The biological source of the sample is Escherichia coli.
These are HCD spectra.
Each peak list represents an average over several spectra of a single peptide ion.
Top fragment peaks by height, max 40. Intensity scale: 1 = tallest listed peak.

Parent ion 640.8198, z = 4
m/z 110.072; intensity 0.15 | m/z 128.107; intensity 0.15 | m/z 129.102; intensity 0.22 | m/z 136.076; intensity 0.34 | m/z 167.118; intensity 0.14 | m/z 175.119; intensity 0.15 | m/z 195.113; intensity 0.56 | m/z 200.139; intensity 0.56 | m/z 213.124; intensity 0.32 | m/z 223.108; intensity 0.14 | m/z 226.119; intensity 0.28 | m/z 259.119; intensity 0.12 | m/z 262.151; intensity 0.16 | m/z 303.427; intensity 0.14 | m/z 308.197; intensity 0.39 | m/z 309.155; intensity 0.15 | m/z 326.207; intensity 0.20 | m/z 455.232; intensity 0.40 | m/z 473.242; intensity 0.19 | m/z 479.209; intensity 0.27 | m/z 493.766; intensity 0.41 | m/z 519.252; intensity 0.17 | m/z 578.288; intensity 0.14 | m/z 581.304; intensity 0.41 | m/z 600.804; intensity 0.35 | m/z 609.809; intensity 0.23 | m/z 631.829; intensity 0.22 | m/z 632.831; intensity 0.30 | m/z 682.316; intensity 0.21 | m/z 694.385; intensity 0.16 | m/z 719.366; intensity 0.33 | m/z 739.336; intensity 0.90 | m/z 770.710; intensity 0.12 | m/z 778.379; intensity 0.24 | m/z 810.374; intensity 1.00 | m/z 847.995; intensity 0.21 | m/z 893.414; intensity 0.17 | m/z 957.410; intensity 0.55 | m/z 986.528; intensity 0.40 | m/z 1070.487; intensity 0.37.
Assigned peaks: 110.072: imm. H, 136.076: imm. Y, 175.119: y(1)+, 200.139: a(2)+, 581.304: y(5)+, 694.385: y(6)+, 778.379: y(22)+++
Possible identities: {"NIGDAHTIGTRPDNGM(ox)LSLGVSYR": 0.60}